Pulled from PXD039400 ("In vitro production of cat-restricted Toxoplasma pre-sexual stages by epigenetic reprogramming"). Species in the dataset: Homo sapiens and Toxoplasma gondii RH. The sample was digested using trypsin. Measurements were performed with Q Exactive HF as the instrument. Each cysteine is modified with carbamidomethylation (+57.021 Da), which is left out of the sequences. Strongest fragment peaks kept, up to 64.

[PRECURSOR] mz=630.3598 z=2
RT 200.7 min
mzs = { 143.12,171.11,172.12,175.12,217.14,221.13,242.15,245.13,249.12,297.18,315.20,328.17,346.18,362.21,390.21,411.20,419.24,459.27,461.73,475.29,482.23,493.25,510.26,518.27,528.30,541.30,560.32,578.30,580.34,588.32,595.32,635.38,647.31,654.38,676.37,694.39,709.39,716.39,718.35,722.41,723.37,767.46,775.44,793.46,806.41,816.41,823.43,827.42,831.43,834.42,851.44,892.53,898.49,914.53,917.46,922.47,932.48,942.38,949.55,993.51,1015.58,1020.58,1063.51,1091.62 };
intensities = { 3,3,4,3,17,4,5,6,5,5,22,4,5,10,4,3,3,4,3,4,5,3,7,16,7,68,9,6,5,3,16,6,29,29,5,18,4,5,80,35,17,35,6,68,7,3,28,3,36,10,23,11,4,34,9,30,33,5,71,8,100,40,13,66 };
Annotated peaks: y3 +PAK at 315.20; y5 +PE at 541.30; y6 +L at 654.38; y7 +L at 767.46; y8 +F at 914.53; y9 +T at 1015.58; b2 +MI at 245.13; b3 +T at 346.18; b4 +F at 493.25; b3-H2O at 328.17; b5-H2O at 588.32; a2 at 217.14; internal ITF at 362.21; internal ITFL at 475.29
Top hit: MITFLLPEPAK (99%)
Mods: none
Formula: C60H98N12O15S
Theoretical neutral mass: 1258.6995 Da
Error: +4.4 ppm
Explained intensity: 30%
Backbone bonds with an ion: 6 of 10
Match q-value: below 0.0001
Protein: Putative transmembrane protein (BN1205_007130, A0A125YZ16)
Observed mass: 1258.705 Da
Order taken from the database: M1-I2, P7-E8, P9-K11
Likely co-fragmented peptide: NPAQALVEMTLAEQQSR [z=3] - y1 at 175.12; y3 at 390.21; b4 at 411.20; b5 at 482.23; y4 at 518.27; b6 at 595.32; y5 at 647.31; b7 at 694.39; y6 at 718.35; b8 at 823.43; y7 at 831.43; y8 at 932.48; y9 at 1063.51